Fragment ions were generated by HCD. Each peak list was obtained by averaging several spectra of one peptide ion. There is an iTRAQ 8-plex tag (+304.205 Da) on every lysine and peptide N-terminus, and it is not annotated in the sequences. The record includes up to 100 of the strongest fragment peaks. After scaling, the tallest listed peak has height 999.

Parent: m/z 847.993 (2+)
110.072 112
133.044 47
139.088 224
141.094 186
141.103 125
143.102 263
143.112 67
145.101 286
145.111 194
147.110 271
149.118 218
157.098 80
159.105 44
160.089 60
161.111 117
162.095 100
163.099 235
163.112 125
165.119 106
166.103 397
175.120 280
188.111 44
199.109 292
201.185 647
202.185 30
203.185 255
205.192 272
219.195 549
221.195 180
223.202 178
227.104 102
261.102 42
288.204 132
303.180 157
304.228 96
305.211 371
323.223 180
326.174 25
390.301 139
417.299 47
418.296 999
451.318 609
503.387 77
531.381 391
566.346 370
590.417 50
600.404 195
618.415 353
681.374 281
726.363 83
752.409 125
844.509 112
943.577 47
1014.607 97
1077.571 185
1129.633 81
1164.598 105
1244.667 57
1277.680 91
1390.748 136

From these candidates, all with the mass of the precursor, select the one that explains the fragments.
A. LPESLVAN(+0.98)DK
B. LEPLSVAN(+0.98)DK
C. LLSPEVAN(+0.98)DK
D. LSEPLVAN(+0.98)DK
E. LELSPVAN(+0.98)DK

C - LLSPEVAN(+0.98)DK.

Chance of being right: 99%
What each peak is:
cleaved tag: 305.211
PEV internal: 326.174
a1: 390.301
b1: 418.296
y1: 451.318
a2: 503.387
b2: 531.381
y2: 566.346
a3: 590.417
b3-H2O: 600.404
b3: 618.415
y3: 681.374
y4: 752.409
b5: 844.509
b6: 943.577
b7: 1014.607
y7: 1077.571
b8: 1129.633
y8: 1164.598
b9: 1244.667
y9: 1277.680